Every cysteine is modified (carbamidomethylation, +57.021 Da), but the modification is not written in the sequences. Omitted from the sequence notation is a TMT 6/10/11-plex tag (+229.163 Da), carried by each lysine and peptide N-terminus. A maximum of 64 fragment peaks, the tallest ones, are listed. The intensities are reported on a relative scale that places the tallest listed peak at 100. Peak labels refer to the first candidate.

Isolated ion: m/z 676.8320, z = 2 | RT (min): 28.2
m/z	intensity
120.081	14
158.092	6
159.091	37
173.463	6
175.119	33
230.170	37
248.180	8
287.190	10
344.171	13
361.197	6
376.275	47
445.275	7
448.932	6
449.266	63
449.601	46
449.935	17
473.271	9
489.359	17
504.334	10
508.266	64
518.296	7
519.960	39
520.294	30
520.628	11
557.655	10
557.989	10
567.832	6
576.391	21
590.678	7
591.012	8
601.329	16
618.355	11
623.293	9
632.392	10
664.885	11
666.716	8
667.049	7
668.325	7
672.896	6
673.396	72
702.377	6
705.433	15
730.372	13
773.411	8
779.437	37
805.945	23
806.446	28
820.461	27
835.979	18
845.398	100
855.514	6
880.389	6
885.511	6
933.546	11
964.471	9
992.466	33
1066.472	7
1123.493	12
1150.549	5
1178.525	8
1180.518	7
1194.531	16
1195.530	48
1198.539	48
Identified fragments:
m/z 175.119: y1+ +R
m/z 361.197: y2+ +W
m/z 508.266: y3+ +F
m/z 623.293: y4+ +D
m/z 880.389: y6+ +QE
m/z 1066.472: y7+ +W
m/z 287.190: b1+ +G
m/z 473.271: b2+ +W
m/z 601.329: b3+ +Q
m/z 730.372: b4+ +E
m/z 845.398: b5+ +D
m/z 992.466: b6+ +F
m/z 158.092: y1-NH3+
m/z 344.171: y2-NH3+
m/z 445.275: a2+
m/z 702.377: a4+
m/z 964.471: a6+
m/z 668.325: precursor-NH3++
m/z 120.081: Imm-F
m/z 159.091: Imm-W
m/z 230.170: intact tag
Putative IDs:
#1 GWQEDFWR - 99%
PTMs: only the fixed ones
Calculated monoisotopic mass: 1351.6512 Da
Error: -1.3 ppm
Backbone bonds with an ion: 7 of 7
Protein: Uncharacterized protein (CTHT_0008470, G0S023)
Position in protein: 229-236
Protein's organism: Chaetomium thermophilum

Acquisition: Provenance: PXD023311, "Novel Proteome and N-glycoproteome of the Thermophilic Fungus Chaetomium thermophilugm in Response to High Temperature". In terms of species, the sample is from Thermochaetoides thermophila. The sample: strain: CGMCC 3.17990; material: mycelium; medium: CCM medium; time: 3 days growth; temperature: 30, 50 and 55 °C mixed in one TMT set; fraction: 2. The proteins had been digested by trypsin. Fragment spectra were generated by HCD and measured on Q Exactive Plus.